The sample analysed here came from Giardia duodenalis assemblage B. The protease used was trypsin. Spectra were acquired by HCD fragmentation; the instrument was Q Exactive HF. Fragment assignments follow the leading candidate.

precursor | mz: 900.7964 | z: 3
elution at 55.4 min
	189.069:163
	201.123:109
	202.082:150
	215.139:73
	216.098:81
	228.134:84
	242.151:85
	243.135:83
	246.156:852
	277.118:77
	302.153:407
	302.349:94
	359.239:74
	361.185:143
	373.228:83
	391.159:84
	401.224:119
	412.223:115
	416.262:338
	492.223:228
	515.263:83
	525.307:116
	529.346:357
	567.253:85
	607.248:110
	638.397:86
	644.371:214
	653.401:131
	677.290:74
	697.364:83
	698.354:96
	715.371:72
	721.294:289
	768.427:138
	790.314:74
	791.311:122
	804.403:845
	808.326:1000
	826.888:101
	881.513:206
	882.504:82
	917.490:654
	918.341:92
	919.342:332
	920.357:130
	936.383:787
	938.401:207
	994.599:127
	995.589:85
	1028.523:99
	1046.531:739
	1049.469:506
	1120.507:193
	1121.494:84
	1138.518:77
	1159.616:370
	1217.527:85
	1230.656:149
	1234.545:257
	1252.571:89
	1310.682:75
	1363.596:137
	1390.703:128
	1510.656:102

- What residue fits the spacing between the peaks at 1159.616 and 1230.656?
  That is a gap of 71.040, so it matches alanine (A) (residue mass 71.037).

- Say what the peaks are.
  246.156 y2 +AR
359.239 y3 +L
416.262 y4 +G
529.346 y5 +L
644.371 y6 +D
804.403 y7 +C[+57.0215]
917.490 y8 +I
1046.531 y9 +E
1159.616 y10 +L
1230.656 y11 +A
768.427 b7
881.513 b8 +L
994.599 b9 +L
1028.523 y9-H2O
201.123 a2
202.082 int(SN)
215.139 int(LE-CO)
228.134 int(NL)
242.151 int(GLA)
243.135 int(LE)
412.223 int(PSNL)
525.307 int(PSNLL)

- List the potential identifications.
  {"DLKPSNLLLNSDC[+57.0215]ALEIC[+57.0215]DLGLAR": "99%"}
Probable co-eluting peptide: MGIVNSIFNSQFENALQSNDMDAR (3+, m/z 901.08): b2 189.069, b3 302.153, y3 361.185, b4 401.224, y4 492.223, b5 515.263, y5 607.248, y6 721.294, y7 808.326, y8 936.383, y9 1049.469, y10 1120.507, y11 1234.545, y12 1363.596, y13 1510.656